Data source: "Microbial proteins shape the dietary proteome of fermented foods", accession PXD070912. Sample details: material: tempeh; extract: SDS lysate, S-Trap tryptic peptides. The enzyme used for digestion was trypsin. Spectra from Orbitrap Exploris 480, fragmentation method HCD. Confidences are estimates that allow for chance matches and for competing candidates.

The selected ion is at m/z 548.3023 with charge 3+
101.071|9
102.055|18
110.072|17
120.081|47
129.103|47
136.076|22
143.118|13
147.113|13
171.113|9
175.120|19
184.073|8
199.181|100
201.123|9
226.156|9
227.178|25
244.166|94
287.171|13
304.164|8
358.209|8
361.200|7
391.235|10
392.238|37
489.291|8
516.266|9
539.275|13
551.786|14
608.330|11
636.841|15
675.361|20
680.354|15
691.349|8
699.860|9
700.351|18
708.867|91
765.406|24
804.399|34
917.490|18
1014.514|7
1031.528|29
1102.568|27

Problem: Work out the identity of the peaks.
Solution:
imm(E) 102.055
internal-LG-CO 143.118
internal-LG 171.113
y1+ 175.120
a2+ 199.181
b2+ 227.178
y2+ 361.200
y3+ 489.291
y8++ 516.266
y9++ 551.786
y10++ 608.330
y11++ 636.841
y5+ 675.361
y12++ 680.354
y13-H2O++ 699.860
y13-NH3++ 700.351
y13++ 708.867
y14++ 765.406
y6+ 804.399
y7+ 917.490
y8-NH3+ 1014.514
y8+ 1031.528
y9+ 1102.568

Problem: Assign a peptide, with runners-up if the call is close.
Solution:
1. LLGSGLANLEGEKWR (secure, 99%)